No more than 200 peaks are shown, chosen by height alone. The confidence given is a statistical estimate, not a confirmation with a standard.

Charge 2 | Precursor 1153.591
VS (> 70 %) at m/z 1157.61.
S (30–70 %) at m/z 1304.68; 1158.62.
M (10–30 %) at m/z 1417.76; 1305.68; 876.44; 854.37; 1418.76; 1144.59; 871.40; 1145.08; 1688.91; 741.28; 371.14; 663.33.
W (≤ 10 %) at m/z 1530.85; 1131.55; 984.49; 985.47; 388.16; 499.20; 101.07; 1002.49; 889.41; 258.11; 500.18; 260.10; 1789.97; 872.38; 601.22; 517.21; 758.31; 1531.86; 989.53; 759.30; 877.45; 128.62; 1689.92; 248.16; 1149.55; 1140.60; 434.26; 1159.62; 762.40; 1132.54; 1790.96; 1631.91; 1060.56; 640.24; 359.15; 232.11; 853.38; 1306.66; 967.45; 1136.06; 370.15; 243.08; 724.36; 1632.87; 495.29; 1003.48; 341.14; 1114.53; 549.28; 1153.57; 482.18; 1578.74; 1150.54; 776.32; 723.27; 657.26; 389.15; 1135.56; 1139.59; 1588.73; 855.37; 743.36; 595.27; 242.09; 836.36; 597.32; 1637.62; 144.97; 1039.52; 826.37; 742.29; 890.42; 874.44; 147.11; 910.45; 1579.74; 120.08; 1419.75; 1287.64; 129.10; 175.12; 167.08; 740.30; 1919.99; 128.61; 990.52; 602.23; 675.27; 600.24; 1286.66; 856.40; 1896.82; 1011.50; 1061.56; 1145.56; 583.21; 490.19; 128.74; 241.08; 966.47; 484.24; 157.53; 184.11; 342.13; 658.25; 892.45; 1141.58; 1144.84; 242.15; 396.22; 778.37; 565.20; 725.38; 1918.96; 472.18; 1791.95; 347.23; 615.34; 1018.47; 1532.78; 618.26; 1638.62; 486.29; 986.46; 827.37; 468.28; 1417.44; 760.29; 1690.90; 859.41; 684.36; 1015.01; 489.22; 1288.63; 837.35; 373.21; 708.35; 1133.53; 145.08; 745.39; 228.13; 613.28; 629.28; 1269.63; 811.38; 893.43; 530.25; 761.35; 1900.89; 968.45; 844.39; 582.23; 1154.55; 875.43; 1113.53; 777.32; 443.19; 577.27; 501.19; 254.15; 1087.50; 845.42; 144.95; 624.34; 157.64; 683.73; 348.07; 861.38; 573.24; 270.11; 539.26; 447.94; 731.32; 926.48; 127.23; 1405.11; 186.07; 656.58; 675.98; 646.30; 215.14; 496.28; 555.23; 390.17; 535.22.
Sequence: QMQETGTLLFPAINVNDSVTK (prob. 0.99)
PTMs: none | Formula: C100H164N26O34S
Ions assigned:
y11: 1157.61
y12: 1304.68
y11 iso1: 1158.62
y13: 1417.76
y12 iso1: 1305.68
y8: 876.44
y13 iso1: 1418.76
parent-H2O^2: 1144.59
b8-H2O: 871.40
y16: 1688.91
b3-NH3: 371.14
y6: 663.33
y14: 1530.85
b10-H2O: 1131.55
b9-H2O: 984.49
b9-NH3: 985.47
b3: 388.16
b4-H2O: 499.20
a1: 101.07
b9: 1002.49
b8: 889.41
internal-QE: 258.11
b4-NH3: 500.18
b2: 260.10
y17: 1789.97
b8-NH3: 872.38
b5-NH3: 601.22
b4: 517.21
b7-H2O: 758.31
y9: 989.53
b7-NH3: 759.30
y8 iso1: 877.45
y16 iso1: 1689.92
y2: 248.16
b10: 1149.55
y11-NH3: 1140.60
y4: 434.26
y11 iso2: 1159.62
y7: 762.40
b10-H2O iso1: 1132.54
y15: 1631.91
y10: 1060.56
internal-QET: 359.15
a2: 232.11
b3-H2O: 370.15
b2-NH3: 243.08
internal-PAINV: 495.29
b9 iso1: 1003.48
internal-QET-H2O: 341.14
y5: 549.28
b7: 776.32
b6-H2O: 657.26
y11-H2O: 1139.59
b2-H2O: 242.09
y1: 147.11
Imm-F: 120.08
y12-NH3: 1287.64
y1-H2O: 129.10
b5-NH3 iso1: 602.23
b6: 675.27
b5-H2O: 600.24
y12-H2O: 1286.66
y10 iso1: 1061.56
internal-MQET: 490.19
b6-NH3: 658.25
internal-PAIN: 396.22
y3: 347.23
b5: 618.26
b7-NH3 iso1: 760.29
y8-NH3: 859.41
internal-TGTL: 373.21
internal-IN: 228.13
b7 iso1: 777.32
internal-NVND: 443.19
b4-NH3 iso1: 501.19
y6-NH3: 646.30
internal-TL: 215.14

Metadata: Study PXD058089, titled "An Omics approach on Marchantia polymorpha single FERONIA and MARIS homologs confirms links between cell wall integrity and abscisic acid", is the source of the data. Organism(s): Marchantia polymorpha. Conditions of this sample: run type: fraction series; material: thallus with rhizoids; pooled conditions: Tak-1, Tak-2, Mpfer-1, Mpmri-1; extract: strong cation exchange fractionation; fraction: SCX fraction 5. The digestion used trypsin. These are HCD spectra acquired on Q Exactive Plus.